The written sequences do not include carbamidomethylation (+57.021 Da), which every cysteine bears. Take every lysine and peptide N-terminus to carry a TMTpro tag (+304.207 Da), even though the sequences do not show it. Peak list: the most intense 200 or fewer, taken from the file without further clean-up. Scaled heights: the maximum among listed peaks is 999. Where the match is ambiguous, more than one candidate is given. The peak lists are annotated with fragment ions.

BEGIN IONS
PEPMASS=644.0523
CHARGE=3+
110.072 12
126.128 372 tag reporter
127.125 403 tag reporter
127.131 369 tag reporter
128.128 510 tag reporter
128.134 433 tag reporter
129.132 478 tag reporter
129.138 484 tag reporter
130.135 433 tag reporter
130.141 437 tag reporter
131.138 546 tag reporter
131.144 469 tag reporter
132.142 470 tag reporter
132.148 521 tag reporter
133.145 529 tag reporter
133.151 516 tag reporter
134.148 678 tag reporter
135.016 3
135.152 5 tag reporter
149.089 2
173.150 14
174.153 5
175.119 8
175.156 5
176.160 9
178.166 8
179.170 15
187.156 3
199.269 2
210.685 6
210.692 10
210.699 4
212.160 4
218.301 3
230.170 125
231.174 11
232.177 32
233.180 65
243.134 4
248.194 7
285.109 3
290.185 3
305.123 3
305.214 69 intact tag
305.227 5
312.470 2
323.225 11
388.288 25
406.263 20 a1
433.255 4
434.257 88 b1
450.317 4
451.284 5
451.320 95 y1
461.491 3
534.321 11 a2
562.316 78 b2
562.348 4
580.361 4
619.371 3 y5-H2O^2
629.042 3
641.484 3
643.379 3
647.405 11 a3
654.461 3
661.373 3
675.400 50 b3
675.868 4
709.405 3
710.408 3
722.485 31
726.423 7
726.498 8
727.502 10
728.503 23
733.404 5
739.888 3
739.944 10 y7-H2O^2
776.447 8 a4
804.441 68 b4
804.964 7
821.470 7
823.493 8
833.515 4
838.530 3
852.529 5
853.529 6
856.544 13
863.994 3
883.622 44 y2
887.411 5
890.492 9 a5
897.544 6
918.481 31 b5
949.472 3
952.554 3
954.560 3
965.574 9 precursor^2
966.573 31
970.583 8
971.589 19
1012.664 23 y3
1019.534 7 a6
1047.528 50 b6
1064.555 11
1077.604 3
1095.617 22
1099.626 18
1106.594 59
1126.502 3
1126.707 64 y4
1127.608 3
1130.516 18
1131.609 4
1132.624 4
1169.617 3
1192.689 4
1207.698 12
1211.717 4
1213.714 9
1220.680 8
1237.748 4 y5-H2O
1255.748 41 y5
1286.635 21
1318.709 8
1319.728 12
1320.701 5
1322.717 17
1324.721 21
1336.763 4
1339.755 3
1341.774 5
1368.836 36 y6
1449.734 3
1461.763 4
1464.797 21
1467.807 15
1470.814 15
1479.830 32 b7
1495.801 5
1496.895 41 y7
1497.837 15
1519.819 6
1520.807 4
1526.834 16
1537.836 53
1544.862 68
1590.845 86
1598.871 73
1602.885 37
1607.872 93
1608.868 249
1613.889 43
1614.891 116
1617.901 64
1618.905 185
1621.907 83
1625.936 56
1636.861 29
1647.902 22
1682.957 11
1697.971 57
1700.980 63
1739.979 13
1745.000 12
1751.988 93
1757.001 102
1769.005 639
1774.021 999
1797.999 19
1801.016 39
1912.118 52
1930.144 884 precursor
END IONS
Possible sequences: {"EQLENEKK": "good, 90%"}
Modifications: only the fixed ones | Chemical formula: C66[13C]21H147N15[15N]6O26 | Error: -0.1 ppm

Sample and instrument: Species sampled: Python bivittatus. The sample: material: heart ventricle tissue; mixed: pooled feeding timepoints (TMT multiplex). Digestion: trypsin. Note that the instrument was Q Exactive HF-X. Peaks come from MaxQuant's processed lists, in which most multiply charged fragments are given as 1+.